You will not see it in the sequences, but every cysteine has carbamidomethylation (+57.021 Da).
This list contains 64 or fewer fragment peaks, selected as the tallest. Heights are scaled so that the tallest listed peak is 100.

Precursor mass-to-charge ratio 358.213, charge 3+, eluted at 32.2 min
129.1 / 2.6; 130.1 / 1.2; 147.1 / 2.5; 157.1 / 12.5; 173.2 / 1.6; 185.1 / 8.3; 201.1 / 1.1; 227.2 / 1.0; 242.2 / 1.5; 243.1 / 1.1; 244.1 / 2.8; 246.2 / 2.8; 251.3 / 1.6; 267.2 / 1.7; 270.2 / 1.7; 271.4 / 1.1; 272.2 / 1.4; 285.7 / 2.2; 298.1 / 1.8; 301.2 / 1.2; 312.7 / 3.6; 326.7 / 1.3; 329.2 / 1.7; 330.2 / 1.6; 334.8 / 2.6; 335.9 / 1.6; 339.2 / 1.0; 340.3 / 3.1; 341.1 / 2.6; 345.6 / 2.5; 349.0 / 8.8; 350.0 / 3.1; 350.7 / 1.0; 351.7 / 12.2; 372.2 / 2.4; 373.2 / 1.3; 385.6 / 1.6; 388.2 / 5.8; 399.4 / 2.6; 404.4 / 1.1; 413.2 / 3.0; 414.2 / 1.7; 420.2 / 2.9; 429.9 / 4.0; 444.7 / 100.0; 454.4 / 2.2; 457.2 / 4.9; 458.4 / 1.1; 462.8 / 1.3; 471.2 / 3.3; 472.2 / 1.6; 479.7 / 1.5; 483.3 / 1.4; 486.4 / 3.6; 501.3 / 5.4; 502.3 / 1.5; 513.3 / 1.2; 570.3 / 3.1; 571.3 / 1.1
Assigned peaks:
m/z 147.1: y1
m/z 388.2: y6 2+
m/z 444.7: y7 2+
m/z 501.3: y8 2+
m/z 185.1: b2
m/z 399.4: b7 2+
m/z 129.1: y1-H2O
m/z 157.1: a2
Putative peptide: AILLEEKEK [99%]
PTMs: none
Theoretical neutral mass: 1071.6176 Da
From protein: Phosphoenolpyruvate-protein phosphotransferase (ptsI, P08838)
Position in protein: 404-412
Measured neutral mass: 1071.617 Da
Order not fixed by the main ion series: L4-K7

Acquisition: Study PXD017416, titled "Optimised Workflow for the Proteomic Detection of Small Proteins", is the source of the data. Source organism: Bacillus subtilis subsp. subtilis str. 168. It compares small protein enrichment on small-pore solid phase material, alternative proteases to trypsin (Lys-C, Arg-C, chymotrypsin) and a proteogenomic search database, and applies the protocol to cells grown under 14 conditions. Recorded for this sample: strain: 168 trp+; material: cells; extract: trypsin digest; method: LTQ Orbitrap Elite, CID. The digestion used trypsin. Fragmentation | CID. MS2 resolution: low (0.5 m/z tolerance).